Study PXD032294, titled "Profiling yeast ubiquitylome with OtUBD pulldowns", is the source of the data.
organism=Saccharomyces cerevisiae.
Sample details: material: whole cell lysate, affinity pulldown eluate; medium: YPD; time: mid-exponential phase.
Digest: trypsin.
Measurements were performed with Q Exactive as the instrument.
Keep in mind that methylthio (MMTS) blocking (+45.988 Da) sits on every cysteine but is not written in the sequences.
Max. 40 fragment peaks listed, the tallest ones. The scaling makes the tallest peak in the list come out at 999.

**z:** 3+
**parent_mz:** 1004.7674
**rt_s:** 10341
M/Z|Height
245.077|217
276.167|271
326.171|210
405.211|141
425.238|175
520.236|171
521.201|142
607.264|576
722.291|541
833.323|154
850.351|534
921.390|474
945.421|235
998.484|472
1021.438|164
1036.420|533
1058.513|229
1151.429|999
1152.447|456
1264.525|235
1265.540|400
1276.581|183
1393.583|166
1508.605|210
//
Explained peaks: 276.167 y2 +TR, 405.211 y3 +E, 520.236 y4 +D, 607.264 y5 +S, 722.291 y6 +D, 850.351 y7 +Q, 921.390 y8 +A, 1036.420 y9 +D, 1151.429 y10 +D, 1264.525 y11 +L, 1393.583 y12 +E, 1508.605 y13 +D, 521.201 b5, 945.421 b9, 1058.513 b10 +L, 1276.581 b12 +AM[Oxidation], 833.323 y7-NH3, 245.077 int ED, 326.171 int DPL, 425.238 int PLDV
Interpretation: NSGFDPLDVLAM[Oxidation]VEDELDDAQDSDETR
Match probability: 0.99
Modified residues: oxidation on M12 | Calculated monoisotopic mass: 3011.2826 Da | Precursor mass error: -0.7 ppm | Bonds covered: 16 of 26 | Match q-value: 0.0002 | Organism: Saccharomyces cerevisiae